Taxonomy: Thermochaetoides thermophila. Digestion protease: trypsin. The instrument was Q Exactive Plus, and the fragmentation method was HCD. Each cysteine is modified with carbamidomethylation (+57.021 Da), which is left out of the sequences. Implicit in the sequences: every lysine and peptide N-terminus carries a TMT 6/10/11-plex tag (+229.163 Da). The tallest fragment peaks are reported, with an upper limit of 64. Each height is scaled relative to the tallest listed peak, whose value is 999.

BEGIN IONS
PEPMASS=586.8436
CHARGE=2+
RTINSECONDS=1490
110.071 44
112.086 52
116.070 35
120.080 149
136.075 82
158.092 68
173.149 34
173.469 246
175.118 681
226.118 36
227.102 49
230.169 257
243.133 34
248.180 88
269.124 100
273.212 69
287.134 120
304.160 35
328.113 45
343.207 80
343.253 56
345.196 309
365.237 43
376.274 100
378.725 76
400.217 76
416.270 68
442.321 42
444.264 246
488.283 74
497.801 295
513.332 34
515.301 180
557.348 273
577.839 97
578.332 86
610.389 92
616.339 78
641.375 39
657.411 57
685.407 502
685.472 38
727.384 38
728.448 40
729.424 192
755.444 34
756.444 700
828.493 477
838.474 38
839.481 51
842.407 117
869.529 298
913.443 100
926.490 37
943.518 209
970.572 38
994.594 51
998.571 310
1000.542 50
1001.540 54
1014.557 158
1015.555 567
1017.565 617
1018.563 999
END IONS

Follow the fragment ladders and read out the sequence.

The precursor's neutral mass is 1171.673 Da, given m/z 586.8436 and charge 2+.

Beginning at water plus a proton (19.018), read the y ions from the C-terminus:
y1 175.118: +156.100 = R
y2 304.160: +129.042 = E
y4 488.283: +184.123 = a mass that would fit A + L/I
y5 616.339: +128.056 = Q
y6 729.424: +113.085 = L/I
y7 828.493: +99.069 = V
Whole peptide (MH+) minus the last y ion: 344.19 = D with the terminal +229.16

b-ion series, N-terminus onward, starting at 1.007 (a proton):
b1 345.196: +344.189 = D with the terminal +229.16
b2 444.264: +99.068 = V
b3 557.348: +113.084 = L/I
b4 685.407: +128.059 = Q
b5 756.444: +71.037 = A
b6 869.529: +113.085 = L/I
b7 998.571: +129.042 = E
Between the last b ion and the whole peptide (MH+ - H2O): 156.10 = R

Result: DVLQALER, 1171.676 Da (calculated). The ladders do not distinguish L from I.

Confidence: 0.99
Identified fragments: 112.086: immonium R-NH3, 158.092: y1-NH3, 175.118: y1, 230.169: tag ion, 243.133: LE internal, 287.134: y2-NH3, 304.160: y2, 345.196: b1, 400.217: y3-NH3, 416.270: a2, 444.264: b2, 488.283: y4, 557.348: b3, 577.839: parent-H2O²⁺, 578.332: parent-NH3²⁺, 616.339: y5, 657.411: a4, 685.407: b4, 728.448: a5, 729.424: y6, 756.444: b5, 828.493: y7, 869.529: b6, 970.572: a7, 998.571: b7